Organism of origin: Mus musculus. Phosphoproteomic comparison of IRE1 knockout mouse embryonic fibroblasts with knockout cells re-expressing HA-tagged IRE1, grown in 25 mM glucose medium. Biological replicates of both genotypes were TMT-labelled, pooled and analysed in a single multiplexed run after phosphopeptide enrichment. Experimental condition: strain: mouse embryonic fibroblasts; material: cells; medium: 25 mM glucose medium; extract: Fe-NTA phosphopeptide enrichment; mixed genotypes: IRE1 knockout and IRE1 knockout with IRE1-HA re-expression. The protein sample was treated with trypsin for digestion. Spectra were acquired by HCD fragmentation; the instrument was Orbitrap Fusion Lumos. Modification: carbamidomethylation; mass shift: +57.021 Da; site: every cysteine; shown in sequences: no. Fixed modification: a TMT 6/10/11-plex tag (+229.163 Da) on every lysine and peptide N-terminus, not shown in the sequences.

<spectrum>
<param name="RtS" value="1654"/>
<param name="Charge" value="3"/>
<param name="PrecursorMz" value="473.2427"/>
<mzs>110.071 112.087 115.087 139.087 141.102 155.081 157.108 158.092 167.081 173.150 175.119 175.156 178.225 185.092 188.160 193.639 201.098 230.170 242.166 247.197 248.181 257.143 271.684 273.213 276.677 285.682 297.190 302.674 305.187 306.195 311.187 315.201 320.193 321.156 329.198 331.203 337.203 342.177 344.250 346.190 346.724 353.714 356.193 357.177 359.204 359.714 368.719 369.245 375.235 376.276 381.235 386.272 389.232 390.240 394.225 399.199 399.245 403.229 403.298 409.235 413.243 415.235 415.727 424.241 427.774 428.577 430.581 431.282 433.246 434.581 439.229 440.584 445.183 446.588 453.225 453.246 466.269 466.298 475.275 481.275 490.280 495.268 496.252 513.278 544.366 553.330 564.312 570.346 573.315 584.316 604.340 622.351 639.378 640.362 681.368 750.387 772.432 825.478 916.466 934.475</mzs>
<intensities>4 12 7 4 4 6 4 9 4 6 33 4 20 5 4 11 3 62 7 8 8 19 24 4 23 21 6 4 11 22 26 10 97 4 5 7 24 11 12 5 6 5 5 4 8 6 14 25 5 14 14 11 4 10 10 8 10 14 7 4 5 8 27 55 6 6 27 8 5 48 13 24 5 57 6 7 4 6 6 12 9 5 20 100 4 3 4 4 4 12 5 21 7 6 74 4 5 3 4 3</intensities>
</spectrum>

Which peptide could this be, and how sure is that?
{"RPSS[Phospho]PAPGPSR": "highly likely"}

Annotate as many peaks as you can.
Imm-R-17 112.087
int(PG) 155.081
y1-18 157.108
y1-17 158.092
int(PS-18) 167.081
y1 175.119
int(PS) 185.092
b1^2+ 193.639
intact tag 230.170
b2^2+ 242.166
y5^2+ 257.143
b3-18^2+ 276.677
b3^2+ 285.682
b4-98^2+ 320.193
y3-17 342.177
y3 359.204
b5-98^2+ 368.719
b1 386.272
y4-17 399.199
p-98^3+ 440.584
b6^2+ 453.225
b2-17 466.298
b8-98^2+ 481.275
y5-18 495.268
y5-17 496.252
y5 513.278
b3-17 553.330
b10-98^2+ 573.315
y6 584.316
b4-98 639.378
y7 681.368
y8-98 750.387
y10-98 934.475

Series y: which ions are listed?
y1, y3, y5, y6 and y7.